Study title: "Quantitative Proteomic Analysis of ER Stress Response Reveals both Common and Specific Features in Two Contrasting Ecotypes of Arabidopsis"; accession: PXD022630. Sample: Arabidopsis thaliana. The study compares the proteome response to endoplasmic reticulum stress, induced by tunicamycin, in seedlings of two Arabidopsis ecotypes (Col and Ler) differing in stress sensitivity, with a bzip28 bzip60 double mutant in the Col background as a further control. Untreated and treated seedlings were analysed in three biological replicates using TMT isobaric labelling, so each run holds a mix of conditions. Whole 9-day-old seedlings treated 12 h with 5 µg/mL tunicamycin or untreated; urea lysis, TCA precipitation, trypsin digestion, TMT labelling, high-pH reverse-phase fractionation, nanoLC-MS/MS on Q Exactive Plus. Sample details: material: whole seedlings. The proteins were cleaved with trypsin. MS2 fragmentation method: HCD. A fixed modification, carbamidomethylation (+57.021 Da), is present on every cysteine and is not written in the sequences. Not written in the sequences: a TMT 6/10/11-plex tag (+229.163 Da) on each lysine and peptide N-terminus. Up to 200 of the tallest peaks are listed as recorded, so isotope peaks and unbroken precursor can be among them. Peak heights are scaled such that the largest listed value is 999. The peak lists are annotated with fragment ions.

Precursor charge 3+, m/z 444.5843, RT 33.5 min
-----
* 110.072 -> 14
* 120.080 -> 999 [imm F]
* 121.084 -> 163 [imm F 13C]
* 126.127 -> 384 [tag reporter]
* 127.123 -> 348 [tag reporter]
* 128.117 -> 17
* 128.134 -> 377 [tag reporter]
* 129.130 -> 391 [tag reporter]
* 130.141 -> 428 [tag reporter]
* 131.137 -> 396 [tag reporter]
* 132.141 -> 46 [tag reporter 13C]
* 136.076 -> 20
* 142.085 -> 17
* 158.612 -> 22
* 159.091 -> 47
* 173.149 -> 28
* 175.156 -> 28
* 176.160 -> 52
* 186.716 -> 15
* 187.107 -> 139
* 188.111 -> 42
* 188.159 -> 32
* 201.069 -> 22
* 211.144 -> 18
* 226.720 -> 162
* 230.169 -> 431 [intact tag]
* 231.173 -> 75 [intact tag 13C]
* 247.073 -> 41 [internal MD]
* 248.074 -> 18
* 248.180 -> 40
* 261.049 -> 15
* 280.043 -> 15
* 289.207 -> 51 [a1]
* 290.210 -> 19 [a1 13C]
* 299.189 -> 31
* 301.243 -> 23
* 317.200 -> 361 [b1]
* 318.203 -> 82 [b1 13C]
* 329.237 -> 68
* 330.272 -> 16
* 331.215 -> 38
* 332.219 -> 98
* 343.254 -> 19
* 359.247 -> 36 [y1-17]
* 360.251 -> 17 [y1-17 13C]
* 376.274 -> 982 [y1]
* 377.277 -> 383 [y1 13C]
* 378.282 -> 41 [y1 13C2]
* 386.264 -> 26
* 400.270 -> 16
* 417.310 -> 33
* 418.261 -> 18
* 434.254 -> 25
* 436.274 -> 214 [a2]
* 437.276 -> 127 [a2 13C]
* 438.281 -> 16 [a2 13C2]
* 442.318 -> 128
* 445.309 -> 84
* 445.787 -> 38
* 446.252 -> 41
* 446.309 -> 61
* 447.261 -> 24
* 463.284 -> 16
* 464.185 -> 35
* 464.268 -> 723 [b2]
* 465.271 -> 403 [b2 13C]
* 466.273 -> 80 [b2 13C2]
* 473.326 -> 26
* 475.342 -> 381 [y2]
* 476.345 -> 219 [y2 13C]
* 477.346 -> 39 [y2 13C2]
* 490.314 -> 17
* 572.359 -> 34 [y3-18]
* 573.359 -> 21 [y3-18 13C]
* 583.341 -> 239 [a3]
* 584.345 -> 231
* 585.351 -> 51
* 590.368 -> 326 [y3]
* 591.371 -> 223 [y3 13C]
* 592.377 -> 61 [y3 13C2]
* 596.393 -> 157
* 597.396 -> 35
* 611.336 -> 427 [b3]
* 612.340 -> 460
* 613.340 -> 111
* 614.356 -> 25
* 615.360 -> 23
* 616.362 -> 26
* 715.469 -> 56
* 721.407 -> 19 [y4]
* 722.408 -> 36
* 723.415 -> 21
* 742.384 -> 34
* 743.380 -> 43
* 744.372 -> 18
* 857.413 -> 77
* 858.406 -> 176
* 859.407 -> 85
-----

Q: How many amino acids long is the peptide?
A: Residues: 7.

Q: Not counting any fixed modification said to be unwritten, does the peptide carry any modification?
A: No.

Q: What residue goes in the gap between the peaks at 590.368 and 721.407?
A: Gap: 131.039 | Match: methionine (M) | Residue mass: 131.040

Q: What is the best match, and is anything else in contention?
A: SFFMDVK (99%)

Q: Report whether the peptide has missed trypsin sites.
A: No.

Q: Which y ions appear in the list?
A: y1, y2, y3 and y4.